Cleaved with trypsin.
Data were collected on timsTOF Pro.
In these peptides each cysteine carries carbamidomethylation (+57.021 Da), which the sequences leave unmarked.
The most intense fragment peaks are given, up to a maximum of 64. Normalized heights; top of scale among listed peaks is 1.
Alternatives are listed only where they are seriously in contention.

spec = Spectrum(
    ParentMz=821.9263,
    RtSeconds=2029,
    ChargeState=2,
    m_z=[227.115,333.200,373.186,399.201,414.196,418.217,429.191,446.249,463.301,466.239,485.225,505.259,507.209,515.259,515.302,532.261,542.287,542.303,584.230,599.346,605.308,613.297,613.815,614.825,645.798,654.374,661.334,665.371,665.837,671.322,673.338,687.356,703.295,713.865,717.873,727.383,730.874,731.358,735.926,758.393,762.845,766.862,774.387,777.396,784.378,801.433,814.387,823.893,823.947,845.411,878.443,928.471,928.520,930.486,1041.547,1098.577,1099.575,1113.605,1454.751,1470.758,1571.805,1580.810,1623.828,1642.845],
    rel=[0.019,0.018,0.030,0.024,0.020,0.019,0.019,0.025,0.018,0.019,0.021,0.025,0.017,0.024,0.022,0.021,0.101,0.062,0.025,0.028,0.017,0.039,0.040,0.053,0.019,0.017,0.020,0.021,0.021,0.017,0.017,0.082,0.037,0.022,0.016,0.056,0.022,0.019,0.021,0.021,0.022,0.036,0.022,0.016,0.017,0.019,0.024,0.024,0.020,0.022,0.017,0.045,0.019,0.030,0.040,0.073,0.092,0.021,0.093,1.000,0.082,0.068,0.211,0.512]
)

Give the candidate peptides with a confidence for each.
ATPFQGLEEKPNPSK (99%)

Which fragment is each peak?
internal PFQ	373.186
b4-H2O	399.201
y5	542.287
y11-NH3++	605.308
y11++	613.815
y12++	687.356
y14-H2O++	777.396
y8	928.471
y9	1041.547
y10	1098.577
y10 isotope	1099.575
y13	1470.758
y14	1571.805
parent	1642.845

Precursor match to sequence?
Referenced to the computed m/z of 821.9254, the error is +1.1 ppm.

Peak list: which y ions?
y5, y8, y9, y10, y11, y12, y13 and y14.

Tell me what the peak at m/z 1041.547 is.
The peak at m/z 1041.547 comes from y9, that is, the last 9 residues (LEEKPNPSK), charge 1+.

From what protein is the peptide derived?
LRRCT domain-containing protein (LOC110508975, A0A8C7US19, Oncorhynchus mykiss), residues 459 to 473.